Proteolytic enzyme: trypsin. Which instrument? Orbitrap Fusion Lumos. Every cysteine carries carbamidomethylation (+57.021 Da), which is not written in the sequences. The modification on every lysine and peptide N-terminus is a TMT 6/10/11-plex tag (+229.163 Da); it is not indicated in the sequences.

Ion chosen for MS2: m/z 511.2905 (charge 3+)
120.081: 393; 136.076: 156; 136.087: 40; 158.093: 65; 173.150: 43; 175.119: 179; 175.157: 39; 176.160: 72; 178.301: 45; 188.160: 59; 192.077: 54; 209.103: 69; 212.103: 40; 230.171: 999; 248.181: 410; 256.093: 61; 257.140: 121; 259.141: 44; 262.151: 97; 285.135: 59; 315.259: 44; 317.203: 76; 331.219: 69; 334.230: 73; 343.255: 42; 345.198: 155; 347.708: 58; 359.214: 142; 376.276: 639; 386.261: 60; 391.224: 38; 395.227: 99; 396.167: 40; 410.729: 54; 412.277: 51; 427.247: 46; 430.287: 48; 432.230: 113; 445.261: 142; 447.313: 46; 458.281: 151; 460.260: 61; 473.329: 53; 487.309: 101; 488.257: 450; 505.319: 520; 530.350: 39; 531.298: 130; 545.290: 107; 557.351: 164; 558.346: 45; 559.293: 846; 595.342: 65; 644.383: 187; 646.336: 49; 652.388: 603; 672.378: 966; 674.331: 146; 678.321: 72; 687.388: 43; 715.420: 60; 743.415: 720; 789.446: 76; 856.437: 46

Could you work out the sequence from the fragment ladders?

The 3+ precursor ion, m/z 511.2905, has neutral mass 1530.850 Da.

From the C-terminus, the y series, with water plus one proton (19.018) as its origin:
y1 376.276: +357.258 = K(+229.16)
y2 505.319: +129.043 = E
y3 652.388: +147.069 = F
y4 789.446: +137.058 = H
Step from the last y ion to MH+: 742.41 = a gap of unknown composition

b series, N-terminal residue first, counted from a proton (1.007):
b1 359.214: +358.207 = E with the terminal +229.16
b2 488.257: +129.043 = E
b3 559.293: +71.036 = A
b4 672.378: +113.085 = L/I
b5 743.415: +71.037 = A

Result: EEALAHFEK, 1530.845 Da (calculated). The masses do not tell L from I, so that choice is not read from the ladders.

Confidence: 99%
Fragment ions: 230.171 -> tag ion | 672.378 -> b4 | 559.293 -> b3 | 743.415 -> b5 | 376.276 -> y1 | 652.388 -> y3 | 505.319 -> y2 | 488.257 -> b2 | 120.081 -> immonium F | 644.383 -> a4 | 359.214 -> b1 | 531.298 -> a3 | 257.140 -> internal-HF-CO | 487.309 -> y2-H2O | 395.227 -> y4²⁺ | 789.446 -> y4 | 209.103 -> internal-AH | 331.219 -> a1 | 460.260 -> a2 | 715.420 -> a5 | 285.135 -> internal-HF